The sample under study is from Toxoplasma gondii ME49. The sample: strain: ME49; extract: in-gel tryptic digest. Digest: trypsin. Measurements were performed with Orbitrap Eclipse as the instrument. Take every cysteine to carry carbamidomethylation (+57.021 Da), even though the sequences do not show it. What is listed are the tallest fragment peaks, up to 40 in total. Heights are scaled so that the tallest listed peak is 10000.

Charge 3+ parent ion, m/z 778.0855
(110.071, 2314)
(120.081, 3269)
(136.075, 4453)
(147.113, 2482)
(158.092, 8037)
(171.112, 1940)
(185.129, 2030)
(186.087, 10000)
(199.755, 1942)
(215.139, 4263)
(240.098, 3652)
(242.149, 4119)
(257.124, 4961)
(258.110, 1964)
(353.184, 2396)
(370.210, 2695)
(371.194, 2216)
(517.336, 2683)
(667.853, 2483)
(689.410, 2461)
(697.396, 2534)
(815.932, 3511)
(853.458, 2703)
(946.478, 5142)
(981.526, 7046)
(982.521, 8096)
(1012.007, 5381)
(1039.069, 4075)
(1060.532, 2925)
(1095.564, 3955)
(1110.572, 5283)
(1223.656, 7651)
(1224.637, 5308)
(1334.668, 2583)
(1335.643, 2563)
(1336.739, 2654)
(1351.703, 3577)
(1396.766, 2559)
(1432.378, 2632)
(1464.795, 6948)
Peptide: NAALEQLQLQLEYETAELKK (0.99)
PTMs: none
Calculated monoisotopic mass: 2331.2322 Da
Precursor mass error: +1.1 ppm
Explained intensity: 64%
Backbone bonds with an ion: 12 of 19
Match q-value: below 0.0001
Species: Toxoplasma gondii
Order not fixed by the main ion series: N1-A2, E5-Q6, L7-Q8, Y13-E14, T15-A16, E17-K19
Assignments:
136.075 → imm Y
147.113 → y1
158.092 → a2
185.129 → internal-AL
186.087 → b2
240.098 → b3-NH3
242.149 → internal-QL
257.124 → b3
258.110 → internal-EQ
353.184 → b4-NH3
370.210 → b4
371.194 → internal-LEQ
517.336 → y4
667.853 → y11-NH3(2+)
689.410 → y6
853.458 → y14(2+)
981.526 → b9
982.521 → b9 iso1
1110.572 → y9
1223.656 → y10
1334.668 → y11-NH3
1351.703 → b12
1464.795 → y12